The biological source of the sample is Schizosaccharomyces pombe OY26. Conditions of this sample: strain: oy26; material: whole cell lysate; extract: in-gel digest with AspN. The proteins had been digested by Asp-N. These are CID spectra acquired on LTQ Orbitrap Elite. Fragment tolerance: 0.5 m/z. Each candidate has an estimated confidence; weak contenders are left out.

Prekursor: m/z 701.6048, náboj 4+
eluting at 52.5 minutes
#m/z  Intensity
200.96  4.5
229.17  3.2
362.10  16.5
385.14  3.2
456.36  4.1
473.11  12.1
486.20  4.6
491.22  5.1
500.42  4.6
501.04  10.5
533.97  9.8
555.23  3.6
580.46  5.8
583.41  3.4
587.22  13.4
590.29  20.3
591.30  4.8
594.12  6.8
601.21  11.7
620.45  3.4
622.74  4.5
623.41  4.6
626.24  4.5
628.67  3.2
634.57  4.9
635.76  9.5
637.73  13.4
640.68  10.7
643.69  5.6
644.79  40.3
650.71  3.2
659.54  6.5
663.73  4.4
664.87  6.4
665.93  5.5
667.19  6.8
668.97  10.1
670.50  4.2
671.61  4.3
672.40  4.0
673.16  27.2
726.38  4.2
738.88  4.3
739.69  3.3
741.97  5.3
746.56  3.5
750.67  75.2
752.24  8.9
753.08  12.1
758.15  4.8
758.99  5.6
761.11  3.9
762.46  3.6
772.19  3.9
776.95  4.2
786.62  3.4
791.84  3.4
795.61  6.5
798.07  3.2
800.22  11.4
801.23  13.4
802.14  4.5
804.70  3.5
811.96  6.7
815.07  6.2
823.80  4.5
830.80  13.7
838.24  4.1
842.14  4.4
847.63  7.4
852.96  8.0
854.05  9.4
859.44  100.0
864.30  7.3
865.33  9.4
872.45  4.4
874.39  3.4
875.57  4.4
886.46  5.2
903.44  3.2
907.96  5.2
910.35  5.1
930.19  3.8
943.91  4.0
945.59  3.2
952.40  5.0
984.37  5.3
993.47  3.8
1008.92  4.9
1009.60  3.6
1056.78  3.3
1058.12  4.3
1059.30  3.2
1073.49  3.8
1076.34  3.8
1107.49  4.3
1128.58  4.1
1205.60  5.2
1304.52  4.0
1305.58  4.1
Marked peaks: 362.10 y_3, 491.22 y_4, 590.29 y_5, 945.59 y_9, 637.73 y_12++, 750.67 y_14++, 501.04 y_14+++, 800.22 y_15++, 533.97 y_15+++, 859.44 y_24+++, 229.17 b_2, 1076.34 b_10, 1205.60 b_11, 1304.52 b_12, 865.33 b_16++, 473.11 y_4-H2O or y_9++, 801.23 b_15++ or y_22+++, 591.30 y_5 isotope
What it could be:
* DISSKQENSSEVPKAEEAGKVVESQK: 99%
Elemental formula: C116H195N33O47 | Theoretical neutral mass: 2802.3883 Da | Intensity explained: 40% | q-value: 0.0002 | Protein match: La protein homolog (sla1, P87058) | Residues: 12-37 | Organism: Schizosaccharomyces pombe | Precursor neutral mass: 2802.390 Da | Residues the ladder does not order: D1-I2, S3-S10, P13-K14, A15-E16, A18-V21, S24-K26